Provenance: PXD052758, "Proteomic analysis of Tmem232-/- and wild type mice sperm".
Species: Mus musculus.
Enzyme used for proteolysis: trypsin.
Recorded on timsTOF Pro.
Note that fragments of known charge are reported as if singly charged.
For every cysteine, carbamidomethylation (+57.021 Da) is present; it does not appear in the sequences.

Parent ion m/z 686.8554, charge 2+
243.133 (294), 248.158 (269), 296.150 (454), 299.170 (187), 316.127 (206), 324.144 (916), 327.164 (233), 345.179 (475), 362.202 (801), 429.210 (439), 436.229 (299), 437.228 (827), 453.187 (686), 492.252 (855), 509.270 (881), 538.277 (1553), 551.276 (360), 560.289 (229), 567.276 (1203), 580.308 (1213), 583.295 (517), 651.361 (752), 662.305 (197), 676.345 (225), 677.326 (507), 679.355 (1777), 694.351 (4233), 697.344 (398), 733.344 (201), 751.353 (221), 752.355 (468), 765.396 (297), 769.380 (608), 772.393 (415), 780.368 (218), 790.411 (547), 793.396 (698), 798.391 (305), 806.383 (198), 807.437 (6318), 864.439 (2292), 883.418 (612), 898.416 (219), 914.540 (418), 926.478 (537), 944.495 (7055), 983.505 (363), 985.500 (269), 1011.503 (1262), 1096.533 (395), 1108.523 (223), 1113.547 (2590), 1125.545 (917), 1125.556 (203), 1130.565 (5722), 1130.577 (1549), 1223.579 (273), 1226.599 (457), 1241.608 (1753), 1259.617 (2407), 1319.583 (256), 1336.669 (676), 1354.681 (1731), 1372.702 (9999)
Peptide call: IEWHLNAFNTK, 0.99
Calculated mass: 1371.6935 Da
Bond coverage: 10 of 10
Protein: Collagen alpha-1(XIV) chain (Col14a1, Q80X19)
Location: 209-219
Organism: Mus musculus
Neutral mass: 1371.696 Da
Peak annotations: y2+ (248.158); y3+ (362.202); y4+ (509.270); y5+ (580.308); y6+ (694.351); y7+ (807.437); y8+ (944.495); y9+ (1130.577); y10+ (1259.617); b2+ (243.133); b3+ (429.210); b5+ (679.355); b6+ (793.396); b7+ (864.439); b8+ (1011.503); b9+ (1125.545); b10+ (1226.599); y3-NH3+ (345.179); y4-NH3+ (492.252); y6-H2O+ (676.345); y6-NH3+ (677.326); y7-NH3+ (790.411); y8-H2O+ (926.478); y9-NH3+ (1113.547); y10-H2O+ (1241.608); b9-NH3+ (1108.523); a5+ (651.361); a8+ (983.505); p+ (1372.702); WH-CO internal (296.150); LNA internal (299.170); EW internal (316.127); WH internal (324.144); HLNA internal (436.229); WHL internal (437.228); EWH internal (453.187); WHLN internal (551.276)